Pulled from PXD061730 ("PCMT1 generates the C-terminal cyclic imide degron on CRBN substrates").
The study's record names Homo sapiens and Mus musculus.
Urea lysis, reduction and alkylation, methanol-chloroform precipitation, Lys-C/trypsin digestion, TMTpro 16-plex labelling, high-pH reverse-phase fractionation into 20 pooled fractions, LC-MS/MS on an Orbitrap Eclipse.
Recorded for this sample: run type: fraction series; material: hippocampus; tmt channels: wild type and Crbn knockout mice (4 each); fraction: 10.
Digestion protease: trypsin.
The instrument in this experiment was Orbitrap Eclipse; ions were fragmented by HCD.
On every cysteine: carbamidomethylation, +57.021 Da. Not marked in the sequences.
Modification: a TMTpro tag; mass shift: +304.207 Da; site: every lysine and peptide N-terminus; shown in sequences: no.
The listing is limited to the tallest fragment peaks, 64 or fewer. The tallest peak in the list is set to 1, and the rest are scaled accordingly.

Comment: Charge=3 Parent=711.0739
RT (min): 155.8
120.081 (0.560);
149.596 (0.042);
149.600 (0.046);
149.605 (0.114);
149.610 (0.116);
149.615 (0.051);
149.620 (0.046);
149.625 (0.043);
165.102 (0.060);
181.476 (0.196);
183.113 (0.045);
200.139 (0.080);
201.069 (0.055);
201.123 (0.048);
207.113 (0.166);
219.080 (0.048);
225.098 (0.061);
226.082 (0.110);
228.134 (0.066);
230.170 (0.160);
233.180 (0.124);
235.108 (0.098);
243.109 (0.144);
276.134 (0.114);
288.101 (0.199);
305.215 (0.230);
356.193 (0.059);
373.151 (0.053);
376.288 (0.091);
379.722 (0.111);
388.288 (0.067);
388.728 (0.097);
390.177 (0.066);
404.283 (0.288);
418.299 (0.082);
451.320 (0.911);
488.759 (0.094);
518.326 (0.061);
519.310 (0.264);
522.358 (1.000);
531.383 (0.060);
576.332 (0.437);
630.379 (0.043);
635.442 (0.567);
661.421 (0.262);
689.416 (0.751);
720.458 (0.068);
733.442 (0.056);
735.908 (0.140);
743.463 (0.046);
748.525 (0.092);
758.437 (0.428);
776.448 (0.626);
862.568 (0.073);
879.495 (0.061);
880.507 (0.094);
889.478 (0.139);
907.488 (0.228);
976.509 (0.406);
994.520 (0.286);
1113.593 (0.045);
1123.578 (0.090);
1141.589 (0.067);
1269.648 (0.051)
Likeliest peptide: VDGISMSFQNLLAK
Posterior probability: 99%
Modified residues: only the fixed ones
Molecular formula: C83[13C]14H161N19[15N]4O27S
Explained intensity: 79%
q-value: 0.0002
Protein: AP-3 complex subunit delta-1 (Ap3d1, O54774)
Location: 1120-1133
Measured neutral mass: 2130.200 Da
Peak identities: imm. F at 120.081, int IS-H2O at 183.113, int NL-CO at 200.139, int SM-H2O at 201.069, int IS at 201.123, int SF-CO at 207.113, int SM at 219.080, int NL at 228.134, int SF at 235.108, int QN at 243.109, int FQ at 276.134, intact tag at 305.215, int QNL at 356.193, a1 at 376.288, int FQN at 390.177, b1 at 404.283, y1 at 451.320, b2 at 519.310, y2 at 522.358, b3 at 576.332, y3 at 635.442, a4 at 661.421, b4 at 689.416, y4 at 748.525, b5-H2O at 758.437, b5 at 776.448, y5 at 862.568, a6 at 879.495, b6-H2O at 889.478, b6 at 907.488, b7-H2O at 976.509, b7 at 994.520, a8 at 1113.593, b8-H2O at 1123.578, b8 at 1141.589, b9 at 1269.648